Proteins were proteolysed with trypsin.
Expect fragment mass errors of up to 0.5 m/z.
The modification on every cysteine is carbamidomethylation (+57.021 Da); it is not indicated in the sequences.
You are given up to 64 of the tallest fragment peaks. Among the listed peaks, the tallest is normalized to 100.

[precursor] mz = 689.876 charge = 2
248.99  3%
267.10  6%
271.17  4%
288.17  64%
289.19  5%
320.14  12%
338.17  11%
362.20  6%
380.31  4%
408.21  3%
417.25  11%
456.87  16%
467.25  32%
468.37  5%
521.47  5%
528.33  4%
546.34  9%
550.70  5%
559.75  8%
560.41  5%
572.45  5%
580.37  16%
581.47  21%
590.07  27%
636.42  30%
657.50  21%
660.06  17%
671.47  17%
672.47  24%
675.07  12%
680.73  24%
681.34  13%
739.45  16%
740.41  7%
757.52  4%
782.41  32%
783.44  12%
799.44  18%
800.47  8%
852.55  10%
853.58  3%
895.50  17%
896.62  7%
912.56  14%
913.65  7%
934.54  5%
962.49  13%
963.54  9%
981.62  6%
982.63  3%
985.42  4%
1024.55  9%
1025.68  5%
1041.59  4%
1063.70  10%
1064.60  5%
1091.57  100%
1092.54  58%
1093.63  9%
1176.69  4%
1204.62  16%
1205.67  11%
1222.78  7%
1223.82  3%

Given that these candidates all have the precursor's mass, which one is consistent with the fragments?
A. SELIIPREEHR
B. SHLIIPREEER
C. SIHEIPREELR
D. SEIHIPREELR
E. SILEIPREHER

The answer is C. Matched fragment ions of the b and y series: 3 for A, 5 for B, 15 for C, 12 for D and 3 for E.

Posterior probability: 0.99
Assigned peaks: 288.17: y2, 417.25: y3, 546.34: y4, 799.44: y6, 912.56: y7, 456.87: y7²⁺, 1041.59: y8, 521.47: y8²⁺, 590.07: y9²⁺, 338.17: b3, 467.25: b4, 580.37: b5, 962.49: b8, 1091.57: b9, 1204.62: b10, 271.17: y2-NH3, 528.33: y4-H2O, 782.41: y6-NH3, 895.50: y7-NH3, 1024.55: y8-NH3, 320.14: b3-H2O, 934.54: a8, 1176.69: a10, 680.73: precursor-H2O²⁺, 468.37: b4 13C, 783.44: y6-NH3 13C, 800.47: y6 13C, 896.62: y7-NH3 13C, 913.65: y7 13C, 963.54: b8 13C, 1025.68: y8-NH3 13C, 1092.54: b9 13C, 1205.67: b10 13C